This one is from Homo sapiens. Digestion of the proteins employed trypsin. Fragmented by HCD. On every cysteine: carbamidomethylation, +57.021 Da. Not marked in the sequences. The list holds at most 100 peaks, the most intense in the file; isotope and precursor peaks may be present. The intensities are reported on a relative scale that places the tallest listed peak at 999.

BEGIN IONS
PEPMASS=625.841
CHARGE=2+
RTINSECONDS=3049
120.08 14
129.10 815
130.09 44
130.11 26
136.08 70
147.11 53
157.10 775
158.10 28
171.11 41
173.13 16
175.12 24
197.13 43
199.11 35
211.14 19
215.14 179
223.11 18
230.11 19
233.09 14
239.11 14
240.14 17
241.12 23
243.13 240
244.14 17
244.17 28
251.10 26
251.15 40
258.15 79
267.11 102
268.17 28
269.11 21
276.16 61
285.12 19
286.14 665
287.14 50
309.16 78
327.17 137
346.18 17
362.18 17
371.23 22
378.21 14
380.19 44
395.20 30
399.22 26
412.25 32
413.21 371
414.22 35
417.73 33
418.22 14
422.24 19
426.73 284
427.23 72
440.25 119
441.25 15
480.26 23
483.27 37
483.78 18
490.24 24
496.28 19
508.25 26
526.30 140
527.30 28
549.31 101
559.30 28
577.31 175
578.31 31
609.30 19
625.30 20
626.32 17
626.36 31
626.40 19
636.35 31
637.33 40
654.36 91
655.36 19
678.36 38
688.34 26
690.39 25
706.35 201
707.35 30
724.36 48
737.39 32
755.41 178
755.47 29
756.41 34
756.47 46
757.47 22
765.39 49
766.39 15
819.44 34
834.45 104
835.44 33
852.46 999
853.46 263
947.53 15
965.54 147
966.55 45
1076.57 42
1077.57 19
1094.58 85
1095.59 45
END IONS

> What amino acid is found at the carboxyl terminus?
Lysine (K)

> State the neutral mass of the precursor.
1249.667 Da; that is (m/z − 1.00728) times 2.

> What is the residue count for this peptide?
Peptide length = 10 residues.

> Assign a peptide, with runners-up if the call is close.
[Carbamyl]-IELPTQLHEK (confidence 0.99)

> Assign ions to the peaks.
| m/z | ion |
|---|---|
| 129.10 | a1 |
| 130.09 | y1-NH3 |
| 130.11 | a1 M+1 |
| 147.11 | y1 |
| 157.10 | b1 |
| 158.10 | b1 M+1 |
| 171.11 | int(PT-CO) |
| 199.11 | int(PT) |
| 211.14 | int(LP) |
| 215.14 | int(EL-CO) |
| 230.11 | int(TQ) |
| 239.11 | int(HE-CO) |
| 243.13 | int(EL) |
| 244.14 | int(EL) M+1 |
| 251.15 | int(LH) |
| 258.15 | a2 |
| 267.11 | int(HE) |
| 276.16 | y2 |
| 286.14 | b2 |
| 287.14 | b2 M+1 |
| 309.16 | int(PTQ-H2O) |
| 327.17 | int(PTQ) |
| 362.18 | int(LHE-H2O) |
| 371.23 | a3 |
| 378.21 | y6²⁺ |
| 380.19 | int(LHE) |
| 395.20 | y3-H2O |
| 399.22 | b3 |
| 413.21 | y3 |
| 414.22 | y3 M+1 |
| 417.73 | y7-H2O²⁺ |
| 418.22 | y7-NH3²⁺ |
| 426.73 | y7²⁺ |
| 427.23 | y7²⁺ M+1 |
| 440.25 | int(LPTQ) |
| 441.25 | int(LPTQ) M+1 |
| 480.26 | int(TQLH) |
| 483.27 | y8²⁺ |
| 483.78 | y8²⁺ M+1 |
| 496.28 | b4 |
| 508.25 | int(QLHE) |
| 526.30 | y4 |
| 527.30 | y4 M+1 |
| 577.31 | int(PTQLH) |
| 578.31 | int(PTQLH) M+1 |
| 636.35 | y5-H2O |
| 637.33 | y5-NH3 |
| 654.36 | y5 |
| 655.36 | y5 M+1 |
| 706.35 | int(PTQLHE) |
| 707.35 | int(PTQLHE) M+1 |
| 737.39 | y6-H2O |
| 755.41 | y6 |
| 756.41 | y6 M+1 |
| 834.45 | y7-H2O |
| 852.46 | y7 |
| 853.46 | y7 M+1 |
| 947.53 | y8-H2O |
| 965.54 | y8 |
| 966.55 | y8 M+1 |
| 1076.57 | y9-H2O |
| 1077.57 | y9-H2O M+1 |
| 1094.58 | y9 |
| 1095.59 | y9 M+1 |

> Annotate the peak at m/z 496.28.
The peak at m/z 496.28 is the ion b4, which here means the first 4 residues (IELP), charge 1+.

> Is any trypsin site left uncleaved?
No, none.